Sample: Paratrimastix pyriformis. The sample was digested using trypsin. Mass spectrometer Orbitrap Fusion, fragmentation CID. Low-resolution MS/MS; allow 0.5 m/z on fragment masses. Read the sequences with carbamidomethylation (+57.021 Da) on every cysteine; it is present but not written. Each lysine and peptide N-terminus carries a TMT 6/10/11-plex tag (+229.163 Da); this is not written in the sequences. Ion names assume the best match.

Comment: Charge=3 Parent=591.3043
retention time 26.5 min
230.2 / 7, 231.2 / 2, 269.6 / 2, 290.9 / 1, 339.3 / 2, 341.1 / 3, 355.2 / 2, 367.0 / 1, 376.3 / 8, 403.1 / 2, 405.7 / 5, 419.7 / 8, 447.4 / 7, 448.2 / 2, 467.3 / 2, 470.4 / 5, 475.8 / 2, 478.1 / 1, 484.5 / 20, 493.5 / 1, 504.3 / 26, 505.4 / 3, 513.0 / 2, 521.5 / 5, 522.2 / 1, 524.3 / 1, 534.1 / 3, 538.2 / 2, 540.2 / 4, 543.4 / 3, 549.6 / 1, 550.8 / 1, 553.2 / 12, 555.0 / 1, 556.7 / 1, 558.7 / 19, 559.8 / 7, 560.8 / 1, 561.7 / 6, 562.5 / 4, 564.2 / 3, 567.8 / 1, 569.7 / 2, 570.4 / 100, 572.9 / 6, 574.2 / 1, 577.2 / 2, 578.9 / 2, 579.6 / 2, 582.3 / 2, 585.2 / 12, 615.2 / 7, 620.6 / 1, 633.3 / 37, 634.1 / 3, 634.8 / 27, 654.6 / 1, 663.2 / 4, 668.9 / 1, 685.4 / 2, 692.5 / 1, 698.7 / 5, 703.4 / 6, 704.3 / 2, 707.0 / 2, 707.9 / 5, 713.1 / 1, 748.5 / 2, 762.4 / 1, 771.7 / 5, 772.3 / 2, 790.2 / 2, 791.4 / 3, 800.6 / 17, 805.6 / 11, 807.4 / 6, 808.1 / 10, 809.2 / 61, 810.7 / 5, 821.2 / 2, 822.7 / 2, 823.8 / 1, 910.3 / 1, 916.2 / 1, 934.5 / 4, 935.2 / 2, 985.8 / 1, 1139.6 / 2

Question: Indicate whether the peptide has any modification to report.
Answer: No.

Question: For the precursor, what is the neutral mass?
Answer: Evaluating 3 × (m/z − 1.00728) gives 1770.891 Da.

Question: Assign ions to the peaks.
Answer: 376.3 -> y1, 419.7 -> b5^2, 447.4 -> y2, 448.2 -> y2+i, 484.5 -> b6^2, 504.3 -> y3, 505.4 -> y3+i, 513.0 -> b7^2, 570.4 -> b8^2, 633.3 -> y4, 634.8 -> b9^2, 703.4 -> y11^2, 748.5 -> y5, 805.6 -> y6, 934.5 -> y7, 1139.6 -> b8

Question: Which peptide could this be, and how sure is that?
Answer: HGREEEGDEGAK 0.99

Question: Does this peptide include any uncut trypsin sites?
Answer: Total missed: 1 (after R3).

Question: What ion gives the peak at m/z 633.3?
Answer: m/z 633.3 = y4; the last 4 residues (EGAK), charge 1+.

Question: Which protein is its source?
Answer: Lupus La protein (PAPYR_6910, A0ABQ8UE43), residues 311 to 322.

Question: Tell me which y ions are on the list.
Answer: y1, y2, y3, y4, y5, y6, y7 and y11.